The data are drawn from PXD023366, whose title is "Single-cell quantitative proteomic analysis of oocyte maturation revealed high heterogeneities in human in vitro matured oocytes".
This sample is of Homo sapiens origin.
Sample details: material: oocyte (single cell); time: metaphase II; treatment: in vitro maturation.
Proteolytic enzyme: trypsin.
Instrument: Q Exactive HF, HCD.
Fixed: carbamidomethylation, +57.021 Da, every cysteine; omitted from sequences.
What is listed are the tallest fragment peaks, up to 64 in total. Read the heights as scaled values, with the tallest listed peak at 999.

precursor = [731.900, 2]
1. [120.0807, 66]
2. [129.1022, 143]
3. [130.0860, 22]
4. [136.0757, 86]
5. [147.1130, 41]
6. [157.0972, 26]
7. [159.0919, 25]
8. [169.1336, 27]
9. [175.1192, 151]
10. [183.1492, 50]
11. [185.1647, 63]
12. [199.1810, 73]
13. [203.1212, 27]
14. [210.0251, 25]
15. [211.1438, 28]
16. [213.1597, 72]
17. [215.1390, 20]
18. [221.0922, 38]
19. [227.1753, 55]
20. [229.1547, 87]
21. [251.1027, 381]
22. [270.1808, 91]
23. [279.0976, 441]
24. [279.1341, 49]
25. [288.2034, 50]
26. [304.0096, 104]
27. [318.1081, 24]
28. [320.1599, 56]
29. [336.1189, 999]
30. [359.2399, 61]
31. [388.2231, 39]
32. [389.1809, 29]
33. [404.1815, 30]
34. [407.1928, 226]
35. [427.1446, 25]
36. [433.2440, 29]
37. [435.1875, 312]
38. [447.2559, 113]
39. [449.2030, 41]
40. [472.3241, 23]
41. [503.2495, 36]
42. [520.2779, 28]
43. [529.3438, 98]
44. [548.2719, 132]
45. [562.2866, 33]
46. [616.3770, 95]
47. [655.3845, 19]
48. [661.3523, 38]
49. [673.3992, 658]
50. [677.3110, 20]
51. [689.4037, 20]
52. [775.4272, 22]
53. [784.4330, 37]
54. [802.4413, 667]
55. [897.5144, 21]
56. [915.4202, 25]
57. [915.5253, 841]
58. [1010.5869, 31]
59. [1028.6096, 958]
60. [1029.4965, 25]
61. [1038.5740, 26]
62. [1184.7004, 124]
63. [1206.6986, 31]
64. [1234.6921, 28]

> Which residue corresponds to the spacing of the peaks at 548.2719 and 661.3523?
The gap comes to 113.0804. The residue that fits is leucine or isoleucine (L/I), residue mass 113.0841.

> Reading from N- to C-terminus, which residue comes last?
R = arginine.

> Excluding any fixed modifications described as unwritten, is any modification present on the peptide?
No, none to report.

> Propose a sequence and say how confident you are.
#1 DYGVLLEGSGLALR (99%)

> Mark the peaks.
b3	336.1189
y10	1028.6096
y9	915.5253
y8	802.4413
y7	673.3992
b2	279.0976
a2	251.1027
b4	435.1875
a4	407.1928
y1	175.1192
int(GV-CO)	129.1022
b5	548.2719
y12	1184.7004
y5	529.3438
y6	616.3770
int(GVL)	270.1808
immonium Y	136.0757
int(LL-CO)	199.1810
int(VL)	213.1597
int(VL-CO)	185.1647
y3	359.2399
int(YGV)	320.1599
int(LL)	227.1753
y2	288.2034
b6	661.3523
int(YG)	221.0922
y8-H2O	784.4330
int(YGVL)	433.2440
a5	520.2779
int(GV)	157.0972
b3-H2O	318.1081
y4	472.3241
y9-H2O	897.5144
y7-H2O	655.3845

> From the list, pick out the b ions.
b2, b3, b4, b5 and b6.

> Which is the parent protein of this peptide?
Thioredoxin-dependent peroxide reductase, mitochondrial (PRDX3, P30048), residues 171 to 184.